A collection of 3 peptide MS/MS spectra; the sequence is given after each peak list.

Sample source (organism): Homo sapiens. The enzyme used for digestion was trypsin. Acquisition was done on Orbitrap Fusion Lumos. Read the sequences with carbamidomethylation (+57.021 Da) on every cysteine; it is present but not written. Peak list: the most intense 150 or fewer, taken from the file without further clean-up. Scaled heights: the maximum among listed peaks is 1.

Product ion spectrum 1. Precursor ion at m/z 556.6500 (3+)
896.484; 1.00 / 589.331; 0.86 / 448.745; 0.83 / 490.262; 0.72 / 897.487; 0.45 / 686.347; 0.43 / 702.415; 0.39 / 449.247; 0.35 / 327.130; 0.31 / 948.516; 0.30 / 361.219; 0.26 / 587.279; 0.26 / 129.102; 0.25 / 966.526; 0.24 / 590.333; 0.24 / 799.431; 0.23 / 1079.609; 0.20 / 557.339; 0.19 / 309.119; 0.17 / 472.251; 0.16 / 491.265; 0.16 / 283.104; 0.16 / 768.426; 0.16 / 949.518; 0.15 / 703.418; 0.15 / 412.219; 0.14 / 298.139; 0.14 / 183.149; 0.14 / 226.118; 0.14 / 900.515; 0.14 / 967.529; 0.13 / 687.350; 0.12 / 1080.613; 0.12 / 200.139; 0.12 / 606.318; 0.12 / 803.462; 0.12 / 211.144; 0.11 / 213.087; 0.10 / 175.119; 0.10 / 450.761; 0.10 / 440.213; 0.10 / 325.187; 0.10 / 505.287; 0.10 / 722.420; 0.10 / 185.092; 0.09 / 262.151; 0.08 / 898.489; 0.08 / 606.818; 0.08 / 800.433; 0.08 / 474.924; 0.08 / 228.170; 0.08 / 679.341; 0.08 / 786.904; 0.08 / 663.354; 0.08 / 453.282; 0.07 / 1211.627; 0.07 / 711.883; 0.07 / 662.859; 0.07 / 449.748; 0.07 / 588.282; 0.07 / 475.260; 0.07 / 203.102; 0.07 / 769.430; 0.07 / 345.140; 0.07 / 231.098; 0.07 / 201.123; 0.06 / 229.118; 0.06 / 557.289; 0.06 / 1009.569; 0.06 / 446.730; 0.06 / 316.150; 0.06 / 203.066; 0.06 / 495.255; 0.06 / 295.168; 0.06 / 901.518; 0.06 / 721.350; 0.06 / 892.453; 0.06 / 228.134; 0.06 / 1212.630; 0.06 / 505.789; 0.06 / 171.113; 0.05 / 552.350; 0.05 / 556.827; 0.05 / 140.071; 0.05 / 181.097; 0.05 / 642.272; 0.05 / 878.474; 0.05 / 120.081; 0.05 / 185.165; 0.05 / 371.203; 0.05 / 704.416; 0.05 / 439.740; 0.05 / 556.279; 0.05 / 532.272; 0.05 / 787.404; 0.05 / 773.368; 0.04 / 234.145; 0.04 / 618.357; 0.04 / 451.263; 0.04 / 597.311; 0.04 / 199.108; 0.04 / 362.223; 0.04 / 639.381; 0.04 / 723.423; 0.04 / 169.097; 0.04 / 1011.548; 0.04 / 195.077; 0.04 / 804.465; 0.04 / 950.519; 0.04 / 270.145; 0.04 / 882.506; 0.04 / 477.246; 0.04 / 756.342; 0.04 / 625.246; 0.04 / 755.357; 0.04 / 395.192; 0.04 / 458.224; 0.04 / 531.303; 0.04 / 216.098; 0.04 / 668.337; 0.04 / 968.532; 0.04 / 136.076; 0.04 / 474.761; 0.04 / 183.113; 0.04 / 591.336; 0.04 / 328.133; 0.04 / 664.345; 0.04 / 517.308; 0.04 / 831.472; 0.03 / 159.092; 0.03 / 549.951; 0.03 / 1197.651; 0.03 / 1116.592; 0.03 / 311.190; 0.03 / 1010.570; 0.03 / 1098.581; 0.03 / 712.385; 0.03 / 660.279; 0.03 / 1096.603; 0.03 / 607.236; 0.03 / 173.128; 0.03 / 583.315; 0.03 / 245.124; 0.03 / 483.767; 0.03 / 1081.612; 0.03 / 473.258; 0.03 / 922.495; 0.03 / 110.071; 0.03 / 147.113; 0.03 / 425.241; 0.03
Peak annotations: 175.119: y1 +R, 262.151: y2 +S, 361.219: y3 +V, 490.262: y4 +E, 589.331: y5 +V, 295.168: y5 2+, 702.415: y6 +L, 803.462: y7 +T, 900.515: y8 +P, 450.761: y8 2+, 1116.592: y10 +ST[Formyl], 228.170: b2 +KV, 453.282: b4 +PQ, 552.350: b5 +V, 639.381: b6 +S, 768.426: b7 +T[Formyl], 966.526: b9 +PT, 483.767: b9 2+, 1079.609: b10 +L, 245.124: y2-NH3, 472.251: y4-H2O, 882.506: y8-H2O, 1011.548: y9-H2O, 1098.581: y10-H2O, 1197.651: y11-H2O, 663.354: y12-H2O 2+, 711.883: y13-H2O 2+, 211.144: b2-NH3, 311.190: b6-H2O 2+, 948.516: b9-H2O, 474.761: b9-H2O 2+, 531.303: b10-H2O 2+, 298.139: int VST[Formyl]-H2O, 316.150: int VST[Formyl], 325.187: int VPQ, 412.219: int PQVS, 362.223: y3 isotope, 451.263: y8 2+ isotope, 473.258: y4-H2O isotope, 491.265: y4 isotope, 590.333: y5 isotope, 591.336: y5 2nd isotope, 703.418: y6 isotope, 704.416: y6 2nd isotope, 712.385: y13-H2O 2+ isotope, 769.430: b7 isotope, 804.465: y7 isotope, 901.518: y8 isotope, 949.518: b9-H2O isotope, 950.519: b9-H2O 2nd isotope, 967.529: b9 isotope, 968.532: b9 2nd isotope, 1080.613: b10 isotope, 1081.612: b10 2nd isotope
Proposed sequence: KVPQVST[Formyl]PTLVEVSR [fairly confident]
PTMs: formylation on T7; Elemental formula: C73H126N20O24; Precursor mass error: +1.7 ppm; Residues the ladder does not order: K1-V2, P3-Q4

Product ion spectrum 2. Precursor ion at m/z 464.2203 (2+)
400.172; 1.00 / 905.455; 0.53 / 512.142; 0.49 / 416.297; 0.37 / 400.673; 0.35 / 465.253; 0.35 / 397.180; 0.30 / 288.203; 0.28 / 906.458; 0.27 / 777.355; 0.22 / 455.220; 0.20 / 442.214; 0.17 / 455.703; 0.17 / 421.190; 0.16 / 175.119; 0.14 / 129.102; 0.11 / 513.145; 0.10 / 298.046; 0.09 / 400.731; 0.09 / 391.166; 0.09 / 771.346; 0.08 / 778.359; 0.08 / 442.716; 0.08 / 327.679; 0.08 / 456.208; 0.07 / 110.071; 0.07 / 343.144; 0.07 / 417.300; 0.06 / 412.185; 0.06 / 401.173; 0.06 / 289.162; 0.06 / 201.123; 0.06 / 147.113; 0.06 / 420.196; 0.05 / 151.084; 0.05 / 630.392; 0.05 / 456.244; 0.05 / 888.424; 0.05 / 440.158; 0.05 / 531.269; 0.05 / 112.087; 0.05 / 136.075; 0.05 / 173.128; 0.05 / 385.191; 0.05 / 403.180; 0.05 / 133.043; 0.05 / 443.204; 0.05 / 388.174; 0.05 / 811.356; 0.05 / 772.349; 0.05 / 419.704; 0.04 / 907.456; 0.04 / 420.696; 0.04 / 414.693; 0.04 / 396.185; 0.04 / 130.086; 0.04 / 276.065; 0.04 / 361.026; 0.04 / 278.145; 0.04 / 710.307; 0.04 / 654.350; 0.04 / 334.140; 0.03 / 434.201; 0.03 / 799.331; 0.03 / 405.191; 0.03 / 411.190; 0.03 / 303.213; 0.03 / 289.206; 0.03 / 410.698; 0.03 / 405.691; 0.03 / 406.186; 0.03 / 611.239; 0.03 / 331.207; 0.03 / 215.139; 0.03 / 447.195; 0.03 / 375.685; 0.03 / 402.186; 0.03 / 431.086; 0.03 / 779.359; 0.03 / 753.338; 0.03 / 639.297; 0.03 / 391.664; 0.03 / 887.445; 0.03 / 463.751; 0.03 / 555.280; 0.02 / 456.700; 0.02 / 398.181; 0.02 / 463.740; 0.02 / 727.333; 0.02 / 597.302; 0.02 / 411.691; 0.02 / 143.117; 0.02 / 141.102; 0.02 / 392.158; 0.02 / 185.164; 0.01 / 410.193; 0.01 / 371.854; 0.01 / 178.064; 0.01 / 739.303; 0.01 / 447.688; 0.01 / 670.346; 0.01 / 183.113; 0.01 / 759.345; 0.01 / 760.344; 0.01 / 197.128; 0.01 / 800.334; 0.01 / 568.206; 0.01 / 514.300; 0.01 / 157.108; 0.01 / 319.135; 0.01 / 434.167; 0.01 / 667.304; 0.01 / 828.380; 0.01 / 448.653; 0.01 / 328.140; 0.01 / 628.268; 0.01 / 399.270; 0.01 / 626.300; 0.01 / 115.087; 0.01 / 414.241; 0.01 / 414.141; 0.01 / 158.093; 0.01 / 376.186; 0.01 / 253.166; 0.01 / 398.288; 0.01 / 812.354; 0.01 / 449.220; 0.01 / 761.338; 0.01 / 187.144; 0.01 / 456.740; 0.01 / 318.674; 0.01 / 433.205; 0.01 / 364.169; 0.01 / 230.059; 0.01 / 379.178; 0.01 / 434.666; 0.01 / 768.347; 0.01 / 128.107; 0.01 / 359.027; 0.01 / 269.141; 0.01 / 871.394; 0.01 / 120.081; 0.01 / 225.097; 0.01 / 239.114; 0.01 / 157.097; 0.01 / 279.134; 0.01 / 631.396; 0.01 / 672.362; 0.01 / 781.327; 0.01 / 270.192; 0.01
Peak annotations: 147.113: y1 +K, 303.213: y2 +R, 416.297: y3 +I, 630.392: y5 +VD, 298.046: b2 +CD[Cation:Na], 512.142: b4 +VD, 781.327: b6 +IR, 391.166: b6 2+, 129.102: y1-H2O, 130.086: y1-NH3, 398.288: y3-H2O, 399.270: y3-NH3, 514.300: y4-NH3, 133.043: a1, 455.703: p-NH3 2+, 112.087: immonium R-NH3, 391.664: b6 2+ isotope, 417.300: y3 isotope, 456.208: p-NH3 2+ isotope, 513.145: b4 isotope, 631.396: y5 isotope
Proposed sequence: CDVDIRK + a sodium ion in place of a proton (+21.982 Da) (site open) [fairly confident]

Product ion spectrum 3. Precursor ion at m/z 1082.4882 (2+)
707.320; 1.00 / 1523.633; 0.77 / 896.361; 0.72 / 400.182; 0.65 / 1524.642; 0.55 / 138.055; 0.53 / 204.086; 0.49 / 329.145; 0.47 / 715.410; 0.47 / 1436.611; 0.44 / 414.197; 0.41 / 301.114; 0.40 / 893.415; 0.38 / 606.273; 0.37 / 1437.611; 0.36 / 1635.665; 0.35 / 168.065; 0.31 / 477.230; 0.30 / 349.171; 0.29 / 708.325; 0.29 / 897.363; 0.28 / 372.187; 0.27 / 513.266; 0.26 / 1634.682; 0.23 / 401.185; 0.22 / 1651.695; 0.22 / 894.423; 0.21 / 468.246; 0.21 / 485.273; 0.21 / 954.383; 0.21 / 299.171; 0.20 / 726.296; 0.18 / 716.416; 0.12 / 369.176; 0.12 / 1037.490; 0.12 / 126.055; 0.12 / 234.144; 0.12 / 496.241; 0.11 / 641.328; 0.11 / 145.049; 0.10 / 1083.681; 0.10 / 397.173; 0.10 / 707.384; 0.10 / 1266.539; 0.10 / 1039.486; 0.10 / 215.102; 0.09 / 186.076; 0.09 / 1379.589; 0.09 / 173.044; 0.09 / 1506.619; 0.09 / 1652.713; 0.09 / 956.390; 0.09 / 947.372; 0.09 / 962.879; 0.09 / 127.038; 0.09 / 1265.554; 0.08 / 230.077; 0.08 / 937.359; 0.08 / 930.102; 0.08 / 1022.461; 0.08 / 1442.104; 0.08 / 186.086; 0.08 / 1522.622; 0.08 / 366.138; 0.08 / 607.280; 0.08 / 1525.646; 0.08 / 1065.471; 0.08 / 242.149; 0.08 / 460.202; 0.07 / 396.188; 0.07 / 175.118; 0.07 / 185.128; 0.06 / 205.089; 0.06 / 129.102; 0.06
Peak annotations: 234.144: y2 +SK, 349.171: y3 +D, 477.230: y4 +Q, 606.273: y5 +E, 707.320: y6 +T, 893.415: y8 +SV, 1022.461: y9 +E, 1265.554: y11 +S[Formyl]Q, 1379.589: y12 +N, 1436.611: y13 +G, 1523.633: y14 +S, 1651.695: y15 +Q, 215.102: b2 +VD, 329.145: b3 +N, 400.182: b4 +A, 513.266: b5 +L, 641.328: b6 +Q, 129.102: y1-H2O, 460.202: y4-NH3, 1506.619: y14-NH3, 1634.682: y15-NH3, 496.241: b5-NH3, 372.187: a4, 485.273: a5, 185.128: int AL, 186.086: int NA, 230.077: int DN, 242.149: int LQ, 299.171: int NAL, 301.114: int DNA, 414.197: int DNAL, 401.185: b4 isotope, 607.280: y5 isotope, 708.325: y6 isotope, 894.423: y8 isotope, 1437.611: y13 isotope, 1524.642: y14 isotope, 1525.646: y14 2nd isotope
Proposed sequence: VDNALQSGNS[Formyl]QESVTEQDSK [fairly confident]
PTMs: formylation on S10; Elemental formula: C85H138N26O40; Precursor mass error: +2.5 ppm; Residues the ladder does not order: V1-D2, S10-Q11, S13-V14, S19-K20